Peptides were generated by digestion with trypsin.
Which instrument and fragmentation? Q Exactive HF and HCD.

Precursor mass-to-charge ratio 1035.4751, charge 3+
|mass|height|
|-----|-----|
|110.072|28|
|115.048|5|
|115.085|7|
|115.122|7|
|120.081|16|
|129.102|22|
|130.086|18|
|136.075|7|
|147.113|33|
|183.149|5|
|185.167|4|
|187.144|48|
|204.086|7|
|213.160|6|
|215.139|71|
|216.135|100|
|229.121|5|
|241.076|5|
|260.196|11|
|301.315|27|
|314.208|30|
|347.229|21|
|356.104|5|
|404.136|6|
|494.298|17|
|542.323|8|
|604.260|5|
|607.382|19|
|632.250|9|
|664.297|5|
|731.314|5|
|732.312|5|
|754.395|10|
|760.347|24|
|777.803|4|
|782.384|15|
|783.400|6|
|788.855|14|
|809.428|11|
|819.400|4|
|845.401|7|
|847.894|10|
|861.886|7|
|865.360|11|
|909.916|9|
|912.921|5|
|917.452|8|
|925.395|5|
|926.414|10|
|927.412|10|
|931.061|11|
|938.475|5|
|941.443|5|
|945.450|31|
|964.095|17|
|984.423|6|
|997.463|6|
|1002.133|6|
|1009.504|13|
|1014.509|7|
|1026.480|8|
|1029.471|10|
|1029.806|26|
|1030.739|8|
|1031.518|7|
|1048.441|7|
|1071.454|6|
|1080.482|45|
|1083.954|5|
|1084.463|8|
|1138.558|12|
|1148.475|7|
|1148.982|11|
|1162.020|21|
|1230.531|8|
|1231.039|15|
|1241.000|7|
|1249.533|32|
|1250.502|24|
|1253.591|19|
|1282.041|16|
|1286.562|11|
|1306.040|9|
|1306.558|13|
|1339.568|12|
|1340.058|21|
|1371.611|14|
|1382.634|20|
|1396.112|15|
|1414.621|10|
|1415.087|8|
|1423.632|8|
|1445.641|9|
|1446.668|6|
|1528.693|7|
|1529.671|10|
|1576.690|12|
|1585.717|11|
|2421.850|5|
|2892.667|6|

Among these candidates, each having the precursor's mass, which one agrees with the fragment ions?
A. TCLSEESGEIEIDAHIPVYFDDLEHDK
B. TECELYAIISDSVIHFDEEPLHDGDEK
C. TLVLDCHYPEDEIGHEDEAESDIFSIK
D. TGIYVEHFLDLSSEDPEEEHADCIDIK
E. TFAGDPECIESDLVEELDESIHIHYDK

C fits best. b and y ion matches: 2 for A, 1 for B, 38 for C, 3 for D and 1 for E.

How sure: near certain, 99%
Peak assignments:
110.07 → immonium H
120.08 → immonium F
129.10 → y1-H2O
130.09 → y1-NH3
136.08 → immonium Y
147.11 → y1
187.14 → a2
213.16 → int. LV
215.14 → b2
241.08 → int. CH
260.20 → y2
314.21 → b3
347.23 → y3
356.10 → int. DCH
404.14 → int. CHY
494.30 → y4
542.32 → b5
607.38 → y5
754.40 → a7
760.35 → y13++
782.38 → b7
788.86 → y14++
809.43 → y7
845.40 → y15++
861.89 → b15++
909.92 → y16++
917.45 → a8
926.41 → b16++
938.48 → y8
945.45 → b8
964.10 → y25+++
1009.50 → y9
1029.47 → p-H2O+++
1029.81 → p-NH3+++
1048.44 → b18++
1080.48 → y19++
1083.95 → b19++
1084.46 → b19++ isotope
1138.56 → y10
1148.48 → b20++
1148.98 → b20++ isotope
1162.02 → y20++
1230.53 → y21++
1231.04 → y21++ isotope
1249.53 → b22++
1253.59 → y11
1282.04 → y22++
1286.56 → b11
1306.04 → b23++
1339.57 → y23++
1340.06 → y23++ isotope
1382.63 → y12
1396.11 → y24++
1445.64 → y25++
1528.69 → b13
1576.69 → y14
1585.72 → b14